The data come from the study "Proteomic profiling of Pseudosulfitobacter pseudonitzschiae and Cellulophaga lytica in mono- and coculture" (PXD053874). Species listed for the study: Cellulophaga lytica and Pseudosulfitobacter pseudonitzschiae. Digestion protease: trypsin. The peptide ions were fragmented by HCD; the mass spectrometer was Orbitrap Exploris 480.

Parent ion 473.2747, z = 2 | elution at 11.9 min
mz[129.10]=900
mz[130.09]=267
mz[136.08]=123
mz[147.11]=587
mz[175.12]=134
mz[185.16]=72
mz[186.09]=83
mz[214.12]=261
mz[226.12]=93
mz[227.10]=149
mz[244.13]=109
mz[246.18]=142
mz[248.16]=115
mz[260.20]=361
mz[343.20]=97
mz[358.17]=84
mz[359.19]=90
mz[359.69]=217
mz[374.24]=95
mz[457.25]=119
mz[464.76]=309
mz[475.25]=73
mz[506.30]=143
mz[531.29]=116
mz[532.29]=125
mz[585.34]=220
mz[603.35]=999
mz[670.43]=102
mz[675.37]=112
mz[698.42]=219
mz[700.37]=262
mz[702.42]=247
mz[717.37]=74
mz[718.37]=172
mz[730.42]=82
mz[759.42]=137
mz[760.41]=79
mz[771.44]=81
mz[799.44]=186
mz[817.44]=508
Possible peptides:
- KDVPPYVK (prob. 0.99)
PTMs: none | Formula: C45H72N10O12 | Share of listed intensity explained: 65% | Bonds covered: 6 of 7 | From protein: Acyl-(Acyl-carrier-protein)--UDP-N-acetylglucosamine O-acyltransferase (Celly_2967, F0RCQ2) | Position in protein: 172-179 | Organism: Cellulophaga lytica | Neutral mass: 944.535 Da | Residues whose order the peaks leave open: P5-Y6
Peak identities:
129.10,y1-H2O
130.09,y1-NH3
136.08,imm. Y
147.11,y1
226.12,b2-H2O
227.10,b2-NH3
244.13,b2
246.18,y2
343.20,b3
358.17,PPY internal
457.25,VPPY internal
464.76,prec-NH3²⁺
506.30,y4
603.35,y5
700.37,b6
702.42,y6
771.44,a7
799.44,b7
817.44,y7